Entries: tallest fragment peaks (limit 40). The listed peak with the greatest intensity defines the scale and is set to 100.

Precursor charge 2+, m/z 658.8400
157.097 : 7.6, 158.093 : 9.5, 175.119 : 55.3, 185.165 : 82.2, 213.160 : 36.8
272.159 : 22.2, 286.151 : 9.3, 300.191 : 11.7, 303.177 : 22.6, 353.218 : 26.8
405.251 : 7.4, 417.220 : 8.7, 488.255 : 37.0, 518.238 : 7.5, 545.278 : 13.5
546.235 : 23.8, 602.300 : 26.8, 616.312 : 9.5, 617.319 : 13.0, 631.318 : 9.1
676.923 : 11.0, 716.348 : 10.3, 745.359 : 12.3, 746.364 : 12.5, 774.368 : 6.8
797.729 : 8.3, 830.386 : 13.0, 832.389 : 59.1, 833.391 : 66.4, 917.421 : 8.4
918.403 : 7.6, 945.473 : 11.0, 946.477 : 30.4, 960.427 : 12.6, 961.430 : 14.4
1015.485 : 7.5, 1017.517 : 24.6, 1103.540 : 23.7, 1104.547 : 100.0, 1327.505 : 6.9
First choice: VISALSEQANQR as its M+1 isotope
Confidence: good
Modified residues: none | Chemical formula: C54H94N18O20 | Bonds covered: 10 of 11 | Source protein: Kinesin-like protein KIF14 (KIF14, Q15058) | Residues: 636-647 | Protein's organism: Homo sapiens
What each peak is: y10 iso1 at 1104.547 | a2 at 185.165 | y7 iso1 at 833.391 | y7 at 832.389 | y1 at 175.119 | y4 at 488.255 | b2 at 213.160 | y8 iso1 at 946.477 | b4-18 at 353.218 | y10 at 1103.540 | y2 at 303.177 | int. ISA at 272.159 | y5 iso1 at 617.319 | y6 iso1 at 746.364 | y6 at 745.359 | b3 at 300.191 | y8 at 945.473 | y1-17 at 158.093 | y5 at 616.312 | y2-17 at 286.151 | y3 at 417.220

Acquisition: Taxonomy: Homo sapiens. The peptides result from digestion with trypsin. Fragmentation = HCD.